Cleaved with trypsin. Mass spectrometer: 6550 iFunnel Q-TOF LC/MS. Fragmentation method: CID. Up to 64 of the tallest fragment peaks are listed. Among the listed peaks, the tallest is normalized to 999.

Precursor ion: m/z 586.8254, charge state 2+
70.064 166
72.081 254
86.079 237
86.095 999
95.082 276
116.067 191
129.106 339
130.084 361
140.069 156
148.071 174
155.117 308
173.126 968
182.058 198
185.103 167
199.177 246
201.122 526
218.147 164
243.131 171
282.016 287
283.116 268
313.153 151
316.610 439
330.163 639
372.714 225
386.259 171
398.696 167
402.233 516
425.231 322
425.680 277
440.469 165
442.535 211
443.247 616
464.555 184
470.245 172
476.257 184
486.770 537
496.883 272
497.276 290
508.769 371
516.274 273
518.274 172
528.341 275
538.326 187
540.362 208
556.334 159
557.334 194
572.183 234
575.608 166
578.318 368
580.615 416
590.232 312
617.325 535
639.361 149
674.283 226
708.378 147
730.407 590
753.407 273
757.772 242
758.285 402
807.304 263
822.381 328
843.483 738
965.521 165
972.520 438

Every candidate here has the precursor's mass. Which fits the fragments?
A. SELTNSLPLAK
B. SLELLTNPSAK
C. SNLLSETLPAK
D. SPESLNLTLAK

Answer: B (SLELLTNPSAK).

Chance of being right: 0.90
Fragment matches:
| m/z | ion |
|---|---|
| 218.147 | y2 |
| 402.233 | y4 |
| 516.274 | y5 |
| 617.325 | y6 |
| 730.407 | y7 |
| 843.483 | y8 |
| 972.520 | y9 |
| 486.770 | y9++ |
| 201.122 | b2 |
| 330.163 | b3 |
| 443.247 | b4 |
| 556.334 | b5 |
| 130.084 | y1-NH3 |
| 425.231 | b4-H2O |
| 538.326 | b5-H2O |
| 639.361 | b6-H2O |
| 753.407 | b7-H2O |
| 173.126 | a2 |
| 578.318 | precursor-NH3++ |
| 243.131 | int LE |
| 70.064 | P immonium |
| 86.095 | L/I immonium |